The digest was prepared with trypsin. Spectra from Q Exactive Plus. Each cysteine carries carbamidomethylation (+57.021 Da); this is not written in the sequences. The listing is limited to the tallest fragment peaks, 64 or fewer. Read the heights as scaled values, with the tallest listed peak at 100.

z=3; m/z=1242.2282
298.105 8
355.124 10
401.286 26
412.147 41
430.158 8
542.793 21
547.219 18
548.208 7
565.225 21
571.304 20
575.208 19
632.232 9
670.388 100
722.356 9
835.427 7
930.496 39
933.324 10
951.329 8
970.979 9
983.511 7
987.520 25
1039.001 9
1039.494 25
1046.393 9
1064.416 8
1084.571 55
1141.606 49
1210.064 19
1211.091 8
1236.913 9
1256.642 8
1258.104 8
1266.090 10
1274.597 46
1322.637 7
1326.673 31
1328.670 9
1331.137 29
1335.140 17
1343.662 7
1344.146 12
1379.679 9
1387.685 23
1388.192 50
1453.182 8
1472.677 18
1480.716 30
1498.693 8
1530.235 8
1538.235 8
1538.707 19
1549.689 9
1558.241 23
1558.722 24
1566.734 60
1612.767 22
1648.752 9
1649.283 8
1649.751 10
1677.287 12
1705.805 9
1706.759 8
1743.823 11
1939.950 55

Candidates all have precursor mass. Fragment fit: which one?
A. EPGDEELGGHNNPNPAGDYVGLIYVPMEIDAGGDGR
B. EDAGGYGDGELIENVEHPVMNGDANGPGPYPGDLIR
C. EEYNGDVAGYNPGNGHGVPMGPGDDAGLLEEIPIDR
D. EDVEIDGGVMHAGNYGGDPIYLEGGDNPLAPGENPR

Best fit: B
Ion matches (b and y): 0 for A, 23 for B, 1 for C and 0 for D.

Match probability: 99%
Peak labels: y3 (401.286); y6 (670.388); y8 (930.496); y9 (987.520); y10 (1084.571); y10++ (542.793); y11 (1141.606); y11++ (571.304); y13 (1326.673); y16 (1612.767); y17 (1743.823); y19 (1939.950); y20++ (1039.001); y23++ (1210.064); y24++ (1274.597); y25++ (1331.137); y26++ (1387.685); y28++ (1480.716); y29++ (1538.235); y30++ (1566.734); b5 (430.158); b10 (951.329); b11 (1064.416); y24-NH3++ (1266.090); y25-NH3++ (1322.637); y30-NH3++ (1558.241); b3-H2O (298.105); b4-H2O (355.124); b5-H2O (412.147); b6-H2O (575.208); b7-H2O (632.232); b10-H2O (933.324); b11-H2O (1046.393); y26++ iso1 (1388.192)